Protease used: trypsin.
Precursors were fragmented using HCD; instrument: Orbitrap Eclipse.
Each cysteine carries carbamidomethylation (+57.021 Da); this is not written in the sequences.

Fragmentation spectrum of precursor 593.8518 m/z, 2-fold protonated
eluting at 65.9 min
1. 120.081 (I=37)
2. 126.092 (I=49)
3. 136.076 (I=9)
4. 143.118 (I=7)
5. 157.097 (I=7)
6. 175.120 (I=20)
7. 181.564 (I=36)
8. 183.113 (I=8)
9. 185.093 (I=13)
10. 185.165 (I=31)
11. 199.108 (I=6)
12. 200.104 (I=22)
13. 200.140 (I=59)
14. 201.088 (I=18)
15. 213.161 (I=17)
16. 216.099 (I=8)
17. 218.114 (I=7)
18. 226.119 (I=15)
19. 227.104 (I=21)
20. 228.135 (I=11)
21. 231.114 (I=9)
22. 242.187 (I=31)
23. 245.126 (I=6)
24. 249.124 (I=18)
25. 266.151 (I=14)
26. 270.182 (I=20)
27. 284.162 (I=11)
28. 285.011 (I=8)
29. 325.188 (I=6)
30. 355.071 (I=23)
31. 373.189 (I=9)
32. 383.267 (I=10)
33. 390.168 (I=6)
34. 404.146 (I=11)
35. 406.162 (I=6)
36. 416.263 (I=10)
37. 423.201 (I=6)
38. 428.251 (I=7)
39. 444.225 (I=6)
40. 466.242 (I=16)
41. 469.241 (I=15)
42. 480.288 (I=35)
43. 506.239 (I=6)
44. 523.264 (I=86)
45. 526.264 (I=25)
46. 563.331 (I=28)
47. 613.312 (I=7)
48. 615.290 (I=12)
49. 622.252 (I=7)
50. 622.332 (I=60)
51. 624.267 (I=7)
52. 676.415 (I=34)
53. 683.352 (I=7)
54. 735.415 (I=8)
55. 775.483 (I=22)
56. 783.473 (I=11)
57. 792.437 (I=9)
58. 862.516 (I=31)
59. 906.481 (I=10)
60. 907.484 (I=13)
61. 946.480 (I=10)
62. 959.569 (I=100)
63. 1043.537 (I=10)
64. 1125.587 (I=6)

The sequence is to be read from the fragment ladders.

Precursor neutral mass is 1185.689 Da (m/z 593.8518, charge state 2+).

y ions: C-terminus first, starting mass water plus a proton (19.018):
y1 175.120: +156.102 = R
y3 416.263: +241.143 = a gap (could be L/I + Q, in either order)
y4 563.331: +147.068 = F
y5 676.415: +113.084 = L/I
y6 775.483: +99.068 = V
y7 862.516: +87.033 = S
y8 959.569: +97.053 = P
How far from the last y ion to MH+? 227.13 = a gap (could be A + R, or L/I + N, or Q + V, in either order)

The b series is read from the N-terminus and starts from a proton (1.007):
b2 228.135: +227.128 = a gap (could be A + R, or L/I + N, or Q + V, in either order)
b3 325.188: +97.053 = P

The steps fix [gap 227.128]PSVLF[gap 241.143]R, where a mass stands for residues that they leave open. Each L may be isoleucine.

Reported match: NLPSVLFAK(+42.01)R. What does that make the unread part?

227.128 Da is NL, whose residues add up to 227.127.
241.143 Da is AK(+42.01), whose residues add up to 241.143.
Its calculated mass is 1185.687 Da, and the precursor gives 1185.689.

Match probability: 0.99
Peak annotations:
- y1, 175.120
- y3, 416.263
- y4, 563.331
- y5, 676.415
- y6, 775.483
- y7, 862.516
- y8, 959.569
- y8^2+, 480.288
- b2, 228.135
- b3, 325.188
- a2, 200.140
- int(PSV-H2O), 266.151
- int(PSV), 284.162
- immonium F, 120.081
- immonium K(ac)-NH3, 126.092
- immonium K(ac), 143.118